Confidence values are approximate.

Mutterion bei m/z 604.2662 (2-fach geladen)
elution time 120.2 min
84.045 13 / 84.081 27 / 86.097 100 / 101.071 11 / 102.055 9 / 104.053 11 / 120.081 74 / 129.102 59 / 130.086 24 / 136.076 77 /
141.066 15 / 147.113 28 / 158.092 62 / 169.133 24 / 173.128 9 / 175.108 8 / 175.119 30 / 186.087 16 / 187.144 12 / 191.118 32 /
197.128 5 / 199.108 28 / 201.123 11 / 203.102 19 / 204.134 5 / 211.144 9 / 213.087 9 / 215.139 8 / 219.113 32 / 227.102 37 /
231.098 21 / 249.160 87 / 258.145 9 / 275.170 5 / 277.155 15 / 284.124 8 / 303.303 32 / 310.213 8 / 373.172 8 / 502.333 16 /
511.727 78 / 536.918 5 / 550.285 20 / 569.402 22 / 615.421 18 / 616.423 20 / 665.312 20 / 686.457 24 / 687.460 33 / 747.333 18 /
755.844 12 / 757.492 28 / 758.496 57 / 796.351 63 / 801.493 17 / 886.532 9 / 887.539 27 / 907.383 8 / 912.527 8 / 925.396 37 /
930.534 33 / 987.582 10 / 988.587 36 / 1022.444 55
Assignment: NAPEMDC[+45.9877]LIR
ID confidence: firm
PTMs: methylthio (MMTS) blocking on C7; Error: -1.4 ppm; Bonds covered: 6 of 9; Order not shown by the fragments: N1-A2, C7-I9
Peak identities: [(84.05, "imm. E-H2O"), (86.10, "imm. L/I"), (102.06, "imm. E"), (104.05, "imm. M"), (158.09, "a2"), (175.12, "y1"), (186.09, "b2"), (511.73, "y8^2"), (550.29, "y4"), (665.31, "y5"), (796.35, "y6"), (907.38, "y7-H2O"), (925.40, "y7"), (1022.44, "y8")]
Looks chimeric with: FATEAAITILR (2+, m/z 603.35): b2 219.11, y4 502.33, y5 615.42, y6 686.46, y7 757.49, y8 886.53, y9 987.58

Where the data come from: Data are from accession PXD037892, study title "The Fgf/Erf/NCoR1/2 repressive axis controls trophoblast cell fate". The sample comes from Mus musculus. Conditions of this sample: strain: TSGFP trophoblast stem cell line; material: trophoblast stem cells; genotype: Tbl1x-3xFlag overexpression; treatment: PD0325901; dose: 3 µM; extract: anti-FLAG co-immunoprecipitation of nuclear extract, on-bead digest; method: Q Exactive HF. Peptides were produced with trypsin as the protease. The peptide ions were fragmented by HCD.